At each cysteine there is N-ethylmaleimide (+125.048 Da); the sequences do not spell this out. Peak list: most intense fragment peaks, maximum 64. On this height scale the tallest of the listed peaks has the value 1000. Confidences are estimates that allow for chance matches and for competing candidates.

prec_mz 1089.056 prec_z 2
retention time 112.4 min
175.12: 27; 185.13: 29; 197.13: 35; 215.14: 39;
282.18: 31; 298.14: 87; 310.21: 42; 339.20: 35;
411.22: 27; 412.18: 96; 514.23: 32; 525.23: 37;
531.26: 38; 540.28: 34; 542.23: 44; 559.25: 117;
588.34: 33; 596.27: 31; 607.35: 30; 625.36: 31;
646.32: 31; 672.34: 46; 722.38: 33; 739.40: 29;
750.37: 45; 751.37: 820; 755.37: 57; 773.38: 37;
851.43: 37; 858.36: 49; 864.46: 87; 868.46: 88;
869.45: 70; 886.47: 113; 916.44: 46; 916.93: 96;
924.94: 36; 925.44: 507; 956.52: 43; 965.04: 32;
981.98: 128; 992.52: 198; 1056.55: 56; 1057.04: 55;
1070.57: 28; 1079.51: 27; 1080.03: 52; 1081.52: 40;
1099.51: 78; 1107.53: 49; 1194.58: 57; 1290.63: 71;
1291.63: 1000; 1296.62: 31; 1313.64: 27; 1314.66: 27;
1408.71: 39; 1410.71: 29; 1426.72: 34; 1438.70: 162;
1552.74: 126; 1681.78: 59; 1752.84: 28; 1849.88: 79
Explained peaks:
185.13	y1
197.13	b2-H2O
215.14	b2
282.18	y2
298.14	internal-PAE
310.21	b3-H2O
339.20	y3
411.22	internal-LPAE
412.18	internal-PAEN
540.28	y6
559.25	internal-PAENF
607.35	b6-H2O
625.36	b6
646.32	y15++
722.38	b7-NH3
739.40	b7
751.37	y9
864.46	y10
868.46	b8-H2O
869.45	b8-NH3
886.47	b8
916.44	y20-H2O++
916.93	y20-NH3++
925.44	y20++
981.98	y21++
992.52	y12
1107.53	y13
1194.58	y14
1291.63	y15
1296.62	b13-NH3
1313.64	b13
1408.71	b14-H2O
1426.72	b14
1438.70	y16
1552.74	y17
1681.78	y18
1752.84	y19
1849.88	y20
Peptide candidates:
#1 LTLPAENFPSDGALPGGGGSGPR(+10) [90%]
Modified residues: a heavy SILAC label on R23
Formula: C88[13C]6H147N23[15N]4O32
Monoisotopic mass: 2176.0788 Da
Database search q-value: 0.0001
Protein's organism: Drosophila melanogaster
Order not shown by the fragments: L1-T2, G12-A13, P15-G17, G18-S20

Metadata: The sample was obtained from Drosophila melanogaster. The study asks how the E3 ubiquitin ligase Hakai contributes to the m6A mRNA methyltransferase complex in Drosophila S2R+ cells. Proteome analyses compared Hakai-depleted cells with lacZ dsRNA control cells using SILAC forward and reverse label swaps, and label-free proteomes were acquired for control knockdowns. Experimental condition: strain: S2R+; material: cells; silac mix: Hakai knockdown (heavy) vs lacZ control knockdown (light), forward. Protease: trypsin. The measurements used Q Exactive Plus as the mass spectrometer and HCD for fragmentation.